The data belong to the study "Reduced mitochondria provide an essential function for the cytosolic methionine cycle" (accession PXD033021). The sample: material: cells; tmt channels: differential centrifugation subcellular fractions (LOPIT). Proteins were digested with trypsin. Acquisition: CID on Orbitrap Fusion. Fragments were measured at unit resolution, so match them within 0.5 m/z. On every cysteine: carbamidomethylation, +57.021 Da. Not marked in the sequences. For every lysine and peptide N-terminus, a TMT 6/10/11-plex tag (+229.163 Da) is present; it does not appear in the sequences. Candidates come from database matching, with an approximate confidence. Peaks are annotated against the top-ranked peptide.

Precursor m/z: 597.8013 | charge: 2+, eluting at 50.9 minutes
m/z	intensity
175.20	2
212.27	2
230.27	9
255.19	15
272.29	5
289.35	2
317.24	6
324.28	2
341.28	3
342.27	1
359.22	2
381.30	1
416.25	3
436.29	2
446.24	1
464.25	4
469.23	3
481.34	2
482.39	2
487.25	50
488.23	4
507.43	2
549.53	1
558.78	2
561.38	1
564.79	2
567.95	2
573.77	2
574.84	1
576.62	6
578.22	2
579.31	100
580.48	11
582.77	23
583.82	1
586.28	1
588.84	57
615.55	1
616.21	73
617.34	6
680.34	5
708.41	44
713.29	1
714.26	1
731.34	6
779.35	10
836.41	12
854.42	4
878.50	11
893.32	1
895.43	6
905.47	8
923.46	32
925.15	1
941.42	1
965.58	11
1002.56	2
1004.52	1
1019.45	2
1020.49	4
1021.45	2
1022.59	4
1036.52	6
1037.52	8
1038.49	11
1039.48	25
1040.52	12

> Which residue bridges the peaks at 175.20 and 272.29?
For a gap of 97.09, the match is proline (P), with residue mass 97.05.

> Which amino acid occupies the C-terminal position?
R, that is, arginine.

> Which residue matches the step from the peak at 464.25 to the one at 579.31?
A residue mass of 115.03, that of aspartate (D), matches the observed gap of 115.06.

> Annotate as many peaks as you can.
y1: 175.20
y2-NH3: 255.19
y2: 272.29
a1: 289.35
b1: 317.24
y3-H2O: 341.28
y3: 359.22
y4: 416.25
a2: 436.29
b2: 464.25
y5-H2O: 469.23
y5: 487.25
y5 iso1: 488.23
b3: 579.31
b3 iso1: 580.48
parent-H2O++: 588.84
y6: 616.21
y6 iso1: 617.34
a4: 680.34
b4: 708.41
y7: 731.34
b5: 779.35
b6: 836.41
y8: 878.50
a7: 895.43
b7-H2O: 905.47
b7: 923.46
b8-H2O: 1002.56
b8: 1020.49
b8 iso1: 1021.45

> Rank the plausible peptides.
SFDEAGSPR [0.99]

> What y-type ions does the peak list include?
y1, y2, y3, y4, y5, y6, y7 and y8.

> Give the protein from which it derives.
COP9 signalosome complex subunit 2 (PAPYR_6561, A0ABQ8UHK6), residues 419 to 427.

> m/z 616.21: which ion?
The ion at m/z 616.21 is y6, corresponding to the last 6 residues (EAGSPR), charge 1+.